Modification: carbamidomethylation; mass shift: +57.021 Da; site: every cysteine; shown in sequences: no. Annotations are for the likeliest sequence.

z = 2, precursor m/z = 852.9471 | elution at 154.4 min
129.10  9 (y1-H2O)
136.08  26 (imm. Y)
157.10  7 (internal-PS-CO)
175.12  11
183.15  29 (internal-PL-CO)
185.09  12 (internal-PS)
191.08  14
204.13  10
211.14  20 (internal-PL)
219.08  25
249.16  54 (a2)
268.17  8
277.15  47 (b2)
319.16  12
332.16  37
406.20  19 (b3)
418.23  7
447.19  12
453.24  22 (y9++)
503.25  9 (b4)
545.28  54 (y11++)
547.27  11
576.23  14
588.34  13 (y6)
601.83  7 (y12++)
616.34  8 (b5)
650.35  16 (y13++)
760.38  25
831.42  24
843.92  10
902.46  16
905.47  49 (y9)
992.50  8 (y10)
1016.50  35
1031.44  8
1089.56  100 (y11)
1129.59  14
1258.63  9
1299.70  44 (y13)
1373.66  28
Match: YLEPLPSPGYGAELAK (90%)
Mods: none
Molecular formula: C80H121N17O24
Monoisotopic mass: 1703.8770 Da
Mass error: +1.5 ppm
Share of listed intensity explained: 63%
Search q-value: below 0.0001
Observed mass: 1703.880 Da
Order not fixed by the main ion series: Y1-L2, P8-Y10, G11-K16
Another precursor seems to contribute: M(+15.99)AIDEINAAGGVEVDGK, charge 2, m/z 852.91; its peaks: y2 204.13, b2 219.08, y3 319.16, b3 332.16, y4 418.23, b4 447.19, y5 547.27, b5 576.23, y8 760.38, y9 831.42, y10 902.46, y11 1016.50, y12 1129.59, y13 1258.63, y14 1373.66

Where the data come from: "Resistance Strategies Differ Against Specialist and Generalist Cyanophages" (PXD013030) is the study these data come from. Enzyme: trypsin. Which instrument and fragmentation? Q Exactive and HCD.